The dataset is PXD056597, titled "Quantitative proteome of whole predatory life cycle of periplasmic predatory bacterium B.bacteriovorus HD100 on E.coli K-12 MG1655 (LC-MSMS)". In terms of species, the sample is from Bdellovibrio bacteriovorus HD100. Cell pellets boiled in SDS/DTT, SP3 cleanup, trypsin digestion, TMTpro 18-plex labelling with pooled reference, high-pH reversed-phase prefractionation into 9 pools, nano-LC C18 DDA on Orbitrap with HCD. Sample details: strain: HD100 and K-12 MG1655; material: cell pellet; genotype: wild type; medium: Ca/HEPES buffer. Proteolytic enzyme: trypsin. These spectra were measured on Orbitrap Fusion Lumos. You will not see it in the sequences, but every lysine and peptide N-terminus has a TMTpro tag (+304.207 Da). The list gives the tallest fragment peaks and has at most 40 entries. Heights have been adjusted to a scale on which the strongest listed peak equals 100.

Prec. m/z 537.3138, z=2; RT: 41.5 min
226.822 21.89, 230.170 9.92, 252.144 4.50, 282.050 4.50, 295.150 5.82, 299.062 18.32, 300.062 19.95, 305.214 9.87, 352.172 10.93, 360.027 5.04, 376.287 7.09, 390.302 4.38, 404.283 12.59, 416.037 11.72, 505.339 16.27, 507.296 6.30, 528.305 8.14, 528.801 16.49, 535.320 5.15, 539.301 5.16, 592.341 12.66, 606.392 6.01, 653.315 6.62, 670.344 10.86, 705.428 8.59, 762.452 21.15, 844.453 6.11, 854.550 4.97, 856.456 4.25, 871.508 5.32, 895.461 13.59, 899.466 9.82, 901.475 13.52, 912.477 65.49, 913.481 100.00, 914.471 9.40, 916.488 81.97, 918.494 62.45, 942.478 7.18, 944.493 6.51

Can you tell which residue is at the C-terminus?
Arginine (R).

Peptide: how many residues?
Residues: 7.

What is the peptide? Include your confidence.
{"VMGIGHR": 0.99}

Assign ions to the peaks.
295.150 is y2-NH3+ | 305.214 is whole tag | 352.172 is y3-NH3+ | 376.287 is a1+ | 404.283 is b1+ | 528.305 is precursor-H2O++ | 528.801 is precursor-NH3++ | 535.320 is b2+ | 539.301 is y5+ | 592.341 is b3+ | 653.315 is y6-NH3+ | 670.344 is y6+ | 705.428 is b4+ | 762.452 is b5+

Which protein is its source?
Citrate synthase (citZ, Q6MQB4), residues 260 to 266.

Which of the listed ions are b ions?
b1, b2, b3, b4 and b5.